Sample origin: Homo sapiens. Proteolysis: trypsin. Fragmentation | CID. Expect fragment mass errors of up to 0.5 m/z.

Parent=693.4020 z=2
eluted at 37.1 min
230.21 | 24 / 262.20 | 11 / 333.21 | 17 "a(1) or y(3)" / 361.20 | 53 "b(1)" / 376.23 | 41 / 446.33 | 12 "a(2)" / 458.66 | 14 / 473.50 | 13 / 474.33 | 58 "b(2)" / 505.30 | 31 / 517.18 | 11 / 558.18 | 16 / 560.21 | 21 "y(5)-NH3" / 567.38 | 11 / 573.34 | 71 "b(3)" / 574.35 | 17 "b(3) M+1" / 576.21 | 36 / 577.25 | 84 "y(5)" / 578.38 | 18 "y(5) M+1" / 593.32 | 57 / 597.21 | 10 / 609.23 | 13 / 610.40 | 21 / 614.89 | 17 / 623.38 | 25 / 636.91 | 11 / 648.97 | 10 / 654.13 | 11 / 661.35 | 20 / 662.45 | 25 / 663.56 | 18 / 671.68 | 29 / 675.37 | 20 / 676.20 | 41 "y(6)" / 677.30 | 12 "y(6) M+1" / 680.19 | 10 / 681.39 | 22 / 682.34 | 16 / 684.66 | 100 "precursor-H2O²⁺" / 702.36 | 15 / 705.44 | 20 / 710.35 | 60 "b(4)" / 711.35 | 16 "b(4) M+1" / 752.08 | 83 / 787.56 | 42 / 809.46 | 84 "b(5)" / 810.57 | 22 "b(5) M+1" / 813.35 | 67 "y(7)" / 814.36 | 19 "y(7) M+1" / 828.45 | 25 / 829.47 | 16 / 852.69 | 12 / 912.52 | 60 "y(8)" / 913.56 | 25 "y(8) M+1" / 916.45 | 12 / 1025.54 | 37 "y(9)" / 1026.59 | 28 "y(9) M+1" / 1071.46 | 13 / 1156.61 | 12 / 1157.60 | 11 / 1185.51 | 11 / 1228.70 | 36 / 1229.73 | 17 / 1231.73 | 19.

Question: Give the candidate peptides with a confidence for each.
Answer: (tmt)-MIVHVPFGTR, very high